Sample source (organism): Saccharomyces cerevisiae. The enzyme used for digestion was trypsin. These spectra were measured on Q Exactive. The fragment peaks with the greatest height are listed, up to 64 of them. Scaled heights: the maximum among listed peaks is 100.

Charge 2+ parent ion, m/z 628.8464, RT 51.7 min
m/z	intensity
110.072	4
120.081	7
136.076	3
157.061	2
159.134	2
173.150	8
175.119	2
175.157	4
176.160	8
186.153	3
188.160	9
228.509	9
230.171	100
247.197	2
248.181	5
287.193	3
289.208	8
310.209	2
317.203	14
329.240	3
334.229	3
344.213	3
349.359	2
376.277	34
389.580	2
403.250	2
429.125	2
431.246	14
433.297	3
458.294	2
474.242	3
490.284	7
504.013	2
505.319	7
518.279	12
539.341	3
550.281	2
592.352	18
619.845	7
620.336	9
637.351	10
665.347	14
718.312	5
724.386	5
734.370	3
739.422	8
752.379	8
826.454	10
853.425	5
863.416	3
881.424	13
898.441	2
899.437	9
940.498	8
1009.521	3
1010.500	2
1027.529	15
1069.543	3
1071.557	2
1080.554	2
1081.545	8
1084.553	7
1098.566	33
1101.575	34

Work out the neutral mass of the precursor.
By the relation M = (m/z − 1.00728) × 2, M is 1255.678 Da.

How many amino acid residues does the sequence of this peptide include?
Its length is 7 residues.

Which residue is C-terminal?
That is lysine (K).

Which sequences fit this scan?
[TMT6plex]-SNSFSEK[TMT6plex]
Confidence: 99%

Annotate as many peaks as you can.
mz,ion
376.277,y1
505.319,y2
592.352,y3
739.422,y4
826.454,y5
940.498,y6
317.203,b1
431.246,b2
518.279,b3
665.347,b4
752.379,b5
881.424,b6
734.370,b5-18
863.416,b6-18
289.208,a1
403.250,a2
490.284,a3
637.351,a4
724.386,a5
853.425,a6
619.845,precursor-18(2+)
620.336,precursor-17(2+)
120.081,imm F
230.171,whole tag